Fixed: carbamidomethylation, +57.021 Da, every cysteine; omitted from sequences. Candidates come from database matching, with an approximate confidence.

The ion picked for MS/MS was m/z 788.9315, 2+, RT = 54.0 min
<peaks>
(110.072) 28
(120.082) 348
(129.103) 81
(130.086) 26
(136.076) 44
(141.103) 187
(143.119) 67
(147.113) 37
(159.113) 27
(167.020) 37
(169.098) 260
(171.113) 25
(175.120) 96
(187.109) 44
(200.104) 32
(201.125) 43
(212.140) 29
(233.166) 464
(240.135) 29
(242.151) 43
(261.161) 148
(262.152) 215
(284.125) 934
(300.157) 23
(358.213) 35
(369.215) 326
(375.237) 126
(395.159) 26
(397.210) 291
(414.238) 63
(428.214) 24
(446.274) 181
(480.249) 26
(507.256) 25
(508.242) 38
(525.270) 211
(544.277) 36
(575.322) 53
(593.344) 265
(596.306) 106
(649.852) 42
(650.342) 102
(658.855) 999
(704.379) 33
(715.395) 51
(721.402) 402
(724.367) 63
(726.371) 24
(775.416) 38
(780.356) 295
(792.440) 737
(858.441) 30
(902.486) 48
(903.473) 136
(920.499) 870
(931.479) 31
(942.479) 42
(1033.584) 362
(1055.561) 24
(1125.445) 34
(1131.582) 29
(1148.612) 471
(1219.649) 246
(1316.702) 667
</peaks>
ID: FLPADIQAQFAISR
Estimated confidence: secure
PTMs: none | Molecular formula: C73H113N19O20 | Intensity explained: 86% | Taxon: Homo sapiens
Ions assigned: 175.120 y_1, 262.152 y_2, 375.237 y_3, 446.274 y_4, 593.344 y_5, 721.402 y_6, 792.440 y_7, 920.499 y_8, 1033.584 y_9, 1148.612 y_10, 1219.649 y_11, 1316.702 y_12, 658.855 y_12++, 715.395 y_13++, 261.161 b_2, 358.213 b_3, 544.277 b_5, 1131.582 b_10, 704.379 y_6-NH3, 775.416 y_7-NH3, 902.486 y_8-H2O, 903.473 y_8-NH3, 649.852 y_12-H2O++, 650.342 y_12-NH3++, 233.166 a_2, 141.103 int PA-CO, 169.098 int PA, 200.104 int QA, 201.125 int IS, 242.151 int IQ, 284.125 int PAD, 300.157 int ADI, 397.210 int LPAD, 428.214 int ADIQ, 525.270 int PADIQ, 596.306 int PADIQA, 120.082 imm F

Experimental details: The sample was taken from Homo sapiens. Fragmentation by HCD.